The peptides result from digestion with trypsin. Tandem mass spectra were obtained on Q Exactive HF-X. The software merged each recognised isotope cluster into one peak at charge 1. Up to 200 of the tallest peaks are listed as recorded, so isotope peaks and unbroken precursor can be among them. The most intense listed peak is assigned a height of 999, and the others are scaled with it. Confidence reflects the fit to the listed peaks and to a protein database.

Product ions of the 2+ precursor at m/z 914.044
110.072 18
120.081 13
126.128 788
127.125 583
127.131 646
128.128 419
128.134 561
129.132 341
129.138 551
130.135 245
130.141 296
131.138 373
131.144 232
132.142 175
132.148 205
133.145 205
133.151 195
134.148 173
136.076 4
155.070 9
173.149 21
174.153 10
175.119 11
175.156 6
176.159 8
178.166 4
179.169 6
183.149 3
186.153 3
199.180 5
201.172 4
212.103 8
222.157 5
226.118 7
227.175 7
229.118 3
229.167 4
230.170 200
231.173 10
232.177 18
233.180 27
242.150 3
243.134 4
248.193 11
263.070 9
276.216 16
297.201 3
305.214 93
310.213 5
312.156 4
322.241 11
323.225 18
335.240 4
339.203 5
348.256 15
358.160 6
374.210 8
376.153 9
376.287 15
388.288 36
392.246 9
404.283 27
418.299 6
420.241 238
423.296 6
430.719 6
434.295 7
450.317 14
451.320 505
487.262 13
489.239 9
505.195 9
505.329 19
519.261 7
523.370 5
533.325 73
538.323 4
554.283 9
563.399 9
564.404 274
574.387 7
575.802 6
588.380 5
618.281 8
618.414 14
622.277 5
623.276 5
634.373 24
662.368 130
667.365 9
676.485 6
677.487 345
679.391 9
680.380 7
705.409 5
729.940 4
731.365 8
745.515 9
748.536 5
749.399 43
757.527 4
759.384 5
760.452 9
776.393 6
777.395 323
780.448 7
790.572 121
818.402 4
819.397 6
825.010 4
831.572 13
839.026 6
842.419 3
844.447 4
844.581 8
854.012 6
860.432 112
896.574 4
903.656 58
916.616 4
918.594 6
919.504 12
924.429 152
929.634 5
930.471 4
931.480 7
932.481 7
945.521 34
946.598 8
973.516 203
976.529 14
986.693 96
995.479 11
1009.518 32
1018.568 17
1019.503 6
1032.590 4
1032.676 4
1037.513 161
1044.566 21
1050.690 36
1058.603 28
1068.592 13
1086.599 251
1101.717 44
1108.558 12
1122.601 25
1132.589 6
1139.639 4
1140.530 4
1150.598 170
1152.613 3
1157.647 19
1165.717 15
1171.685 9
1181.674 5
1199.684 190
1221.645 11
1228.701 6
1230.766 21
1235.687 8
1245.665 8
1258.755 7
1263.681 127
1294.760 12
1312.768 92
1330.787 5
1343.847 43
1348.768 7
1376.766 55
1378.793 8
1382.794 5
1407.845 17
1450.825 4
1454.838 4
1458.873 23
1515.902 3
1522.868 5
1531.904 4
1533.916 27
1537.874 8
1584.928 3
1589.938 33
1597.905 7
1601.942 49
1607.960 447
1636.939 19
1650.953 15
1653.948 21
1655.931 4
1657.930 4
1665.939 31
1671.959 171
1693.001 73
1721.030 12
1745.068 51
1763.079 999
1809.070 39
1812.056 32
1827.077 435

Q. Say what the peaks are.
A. 451.320: y1 +K(+304.21) | 564.404: y2 +I | 677.487: y3 +L | 790.572: y4 +I | 903.656: y5 +L | 1050.690: y6 +M(+15.99) | 1165.717: y7 +D | 1294.760: y8 +E | 1407.845: y9 +L | 420.241: b1 +(+304.21)-D | 533.325: b2 +L | 662.368: b3 +E | 777.395: b4 +D | 924.429: b5 +M(+15.99) | 1037.513: b6 +L | 1150.598: b7 +I | 1263.681: b8 +L | 1376.766: b9 +I | 434.295: y1-17 | 986.693: y6-64 | 1101.717: y7-64 | 1230.766: y8-64 | 1343.847: y9-64 | 759.384: b4-18 | 860.432: b5-64 | 973.516: b6-64 | 1019.503: b6-18 | 1086.599: b7-64 | 1132.589: b7-18 | 1199.684: b8-64 | 1245.665: b8-18 | 1312.768: b9-64 | 392.246: a1 | 505.329: a2 | 634.373: a3 | 749.399: a4 | 1009.518: a6 | 1122.601: a7 | 1235.687: a8 | 1348.768: a9 | 1827.077: precursor | 358.160: int LED | 374.210: int M(+15.99)LI | 376.153: int DM(+15.99)L | 489.239: int DM(+15.99)LI | 505.195: int LEDM(+15.99) | 305.214: intact tag | 126.128: reporter ion | 127.125: reporter ion | 127.131: reporter ion | 128.128: reporter ion | 128.134: reporter ion | 129.132: reporter ion | 129.138: reporter ion | 130.135: reporter ion | 130.141: reporter ion | 131.138: reporter ion | 131.144: reporter ion | 132.142: reporter ion | 132.148: reporter ion | 133.145: reporter ion | 133.151: reporter ion | 134.148: reporter ion

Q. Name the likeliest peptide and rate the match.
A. {"(+304.21)-DLEDM(+15.99)LILIK(+304.21)": 0.99}

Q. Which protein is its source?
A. Aconitate hydratase, mitochondrial (ACO2, A0A9F2KV47), residues 580 to 589.

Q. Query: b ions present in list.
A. b1, b2, b3, b4, b5, b6, b7, b8 and b9.